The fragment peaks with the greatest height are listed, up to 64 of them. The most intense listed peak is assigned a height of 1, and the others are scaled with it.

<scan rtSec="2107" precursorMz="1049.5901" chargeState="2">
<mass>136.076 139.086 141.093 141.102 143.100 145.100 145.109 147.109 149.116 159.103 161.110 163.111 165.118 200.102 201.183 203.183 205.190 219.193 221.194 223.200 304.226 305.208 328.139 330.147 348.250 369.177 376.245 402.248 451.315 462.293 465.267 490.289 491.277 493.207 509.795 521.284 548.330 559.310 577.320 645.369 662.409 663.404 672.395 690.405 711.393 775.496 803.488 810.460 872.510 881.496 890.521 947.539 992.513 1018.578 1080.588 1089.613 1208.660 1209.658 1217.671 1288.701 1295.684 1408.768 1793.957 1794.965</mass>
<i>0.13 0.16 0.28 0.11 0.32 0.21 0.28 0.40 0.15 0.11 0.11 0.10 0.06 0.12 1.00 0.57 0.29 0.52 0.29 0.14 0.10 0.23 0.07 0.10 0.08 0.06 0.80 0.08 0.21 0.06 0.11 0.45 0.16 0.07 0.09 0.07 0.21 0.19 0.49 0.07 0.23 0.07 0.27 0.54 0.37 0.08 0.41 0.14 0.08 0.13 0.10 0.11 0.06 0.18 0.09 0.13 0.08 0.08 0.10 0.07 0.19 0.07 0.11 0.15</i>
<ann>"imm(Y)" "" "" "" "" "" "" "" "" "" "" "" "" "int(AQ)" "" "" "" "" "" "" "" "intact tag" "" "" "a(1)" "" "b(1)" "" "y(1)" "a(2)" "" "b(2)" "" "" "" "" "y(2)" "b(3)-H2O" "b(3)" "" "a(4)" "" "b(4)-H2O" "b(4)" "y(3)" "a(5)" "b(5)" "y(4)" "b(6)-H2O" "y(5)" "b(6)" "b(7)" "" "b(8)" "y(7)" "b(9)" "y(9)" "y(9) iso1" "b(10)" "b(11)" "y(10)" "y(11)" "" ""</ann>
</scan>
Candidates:
1. [+304.2054]-ANSLISGAAQAVYN[-17.0265]K[+304.2054] (prob. 75%)
2. other (prob. 25%)

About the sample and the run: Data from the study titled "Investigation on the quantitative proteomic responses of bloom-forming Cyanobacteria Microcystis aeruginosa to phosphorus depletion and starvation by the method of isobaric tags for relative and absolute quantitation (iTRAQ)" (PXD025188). The material is from Microcystis aeruginosa. Cells ground in liquid nitrogen, TCA/acetone precipitation, SDT lysis, FASP trypsin digestion, 8-plex iTRAQ labelling, pooled, SCX fractionation into 15 fractions, C18 nanoLC-MS/MS (60 min) on Q Exactive, positive mode, top-10 HCD. Conditions of this sample: strain: FACHB-905; material: cells; medium: BG-11 with varied phosphorus; time: 7 days; mixed conditions: phosphorus 5.4 mg/L (2 replicates), 0.054 mg/L (3 replicates), 0 mg/L (3 replicates); fraction: SCX fraction 5. Digest: trypsin. For these measurements the instrument was Q Exactive HF and fragmentation was done by HCD.